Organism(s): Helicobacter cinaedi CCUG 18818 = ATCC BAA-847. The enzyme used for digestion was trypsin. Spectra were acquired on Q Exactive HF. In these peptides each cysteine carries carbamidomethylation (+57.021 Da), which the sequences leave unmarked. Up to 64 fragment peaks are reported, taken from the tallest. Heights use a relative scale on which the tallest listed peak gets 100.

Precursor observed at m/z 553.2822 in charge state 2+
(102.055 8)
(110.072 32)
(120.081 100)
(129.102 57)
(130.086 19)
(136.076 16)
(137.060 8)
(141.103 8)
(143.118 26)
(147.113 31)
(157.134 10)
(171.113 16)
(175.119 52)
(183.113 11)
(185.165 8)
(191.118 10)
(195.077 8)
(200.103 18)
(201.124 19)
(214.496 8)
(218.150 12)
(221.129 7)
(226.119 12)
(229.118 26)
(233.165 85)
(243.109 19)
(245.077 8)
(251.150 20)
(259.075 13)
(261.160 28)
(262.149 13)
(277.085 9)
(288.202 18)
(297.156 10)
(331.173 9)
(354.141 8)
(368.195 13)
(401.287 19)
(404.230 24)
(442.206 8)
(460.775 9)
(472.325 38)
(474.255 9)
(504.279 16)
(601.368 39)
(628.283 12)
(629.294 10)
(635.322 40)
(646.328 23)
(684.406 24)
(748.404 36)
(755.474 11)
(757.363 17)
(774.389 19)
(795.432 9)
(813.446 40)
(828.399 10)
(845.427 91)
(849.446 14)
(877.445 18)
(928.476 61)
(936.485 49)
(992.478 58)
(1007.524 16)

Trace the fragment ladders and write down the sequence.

With a charge of 2+, the precursor at m/z 553.2822 amounts to 1104.550 Da as a neutral molecule.

We read the y series from the C-terminus, starting from water plus a proton (19.018):
y1 175.119: +156.101 = R
y2 288.202: +113.083 = L/I
y3 401.287: +113.085 = L/I
y4 472.325: +71.038 = A
y5 601.368: +129.043 = E
y6 748.404: +147.036 = M(+15.99)
y7 877.445: +129.041 = E
y8 992.478: +115.033 = D
From the last y ion to the whole peptide (MH+): 113.08 = L/I

The peptide matched here is IDEM[Oxidation]EALIR; its mass is calculated as 1104.549 Da. Caveat: nothing in these steps tells L from I.

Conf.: firm
Interpreted peaks: 175.119 (y(1)); 288.202 (y(2)); 401.287 (y(3)); 472.325 (y(4)); 601.368 (y(5)); 748.404 (y(6)); 877.445 (y(7)); 992.478 (y(8)); 229.118 (b(2)); 684.406 (y(6)-CH4SO); 813.446 (y(7)-CH4SO); 928.476 (y(8)-CH4SO); 201.124 (a(2)); 102.055 (immonium E)
Another precursor seems to contribute: VASTLMIESR [z=2] - 171.113 (b(2)); 262.149 (y(2)); 504.279 (y(4)); 635.322 (y(5)); 849.446 (y(7)); 936.485 (y(8)); 1007.524 (y(9))